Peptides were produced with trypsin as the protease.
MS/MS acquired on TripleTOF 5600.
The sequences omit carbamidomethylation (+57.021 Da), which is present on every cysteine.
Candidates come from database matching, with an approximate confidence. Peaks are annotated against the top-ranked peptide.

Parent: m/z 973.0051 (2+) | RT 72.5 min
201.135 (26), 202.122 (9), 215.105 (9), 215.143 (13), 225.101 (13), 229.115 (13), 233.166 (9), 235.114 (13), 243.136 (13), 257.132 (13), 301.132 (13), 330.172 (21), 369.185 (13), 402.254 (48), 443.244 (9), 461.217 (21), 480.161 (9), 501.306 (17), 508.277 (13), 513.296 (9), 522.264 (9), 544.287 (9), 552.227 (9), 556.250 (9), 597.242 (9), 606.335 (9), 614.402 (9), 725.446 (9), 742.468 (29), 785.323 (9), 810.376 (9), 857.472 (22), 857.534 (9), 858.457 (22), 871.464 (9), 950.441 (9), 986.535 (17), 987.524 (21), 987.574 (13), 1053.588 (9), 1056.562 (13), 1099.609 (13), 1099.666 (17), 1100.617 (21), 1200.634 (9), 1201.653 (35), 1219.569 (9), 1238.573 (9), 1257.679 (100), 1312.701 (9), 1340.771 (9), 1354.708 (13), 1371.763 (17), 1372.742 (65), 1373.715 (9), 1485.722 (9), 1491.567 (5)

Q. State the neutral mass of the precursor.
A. With 1.00728 as the proton mass, (m/z − 1.00728) × 2 = 1943.996 Da.

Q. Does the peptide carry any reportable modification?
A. No, there is none to report.

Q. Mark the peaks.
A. 443.244 [b4], 501.306 [y4], 614.402 [y5], 742.468 [y6], 857.472 [y7], 986.535 [y8], 1099.609 [y9], 1200.634 [y10], 1257.679 [y11], 1354.708 [y12-NH3], 1485.722 [y13-NH3]

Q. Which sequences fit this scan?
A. ISIEMNGTLEDQLVNLR, probability 0.99

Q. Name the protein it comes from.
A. Alpha-actinin-4 (GSONMT00028424001, A0A060WKF1), residues 732 to 748 (shared; other genes: 12).

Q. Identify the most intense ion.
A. At m/z 1257.679 the ion is y11, which denotes the last 11 residues (GTLEDQLVNLR), charge 1+.

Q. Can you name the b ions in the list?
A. b4.

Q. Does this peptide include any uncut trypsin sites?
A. Missed sites: 0.